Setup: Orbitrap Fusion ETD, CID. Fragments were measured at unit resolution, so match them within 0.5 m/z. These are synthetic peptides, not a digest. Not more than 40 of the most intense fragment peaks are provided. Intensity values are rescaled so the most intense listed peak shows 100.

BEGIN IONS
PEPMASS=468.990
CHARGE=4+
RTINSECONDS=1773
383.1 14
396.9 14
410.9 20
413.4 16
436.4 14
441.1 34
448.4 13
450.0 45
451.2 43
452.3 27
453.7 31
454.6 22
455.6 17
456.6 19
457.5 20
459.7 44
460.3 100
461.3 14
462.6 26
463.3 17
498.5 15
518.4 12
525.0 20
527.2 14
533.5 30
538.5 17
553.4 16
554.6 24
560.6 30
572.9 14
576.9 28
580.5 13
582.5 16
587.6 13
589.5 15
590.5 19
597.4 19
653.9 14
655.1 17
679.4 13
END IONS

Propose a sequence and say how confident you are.
GHANHGFVVEVAHLEEK (prob. 0.99)

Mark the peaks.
{"b9++": 460.3, "y15+++": 560.6, "y10++": 576.9, "b10++": 525.0, "b8++": 410.9, "y9++": 527.2, "y4+": 518.4}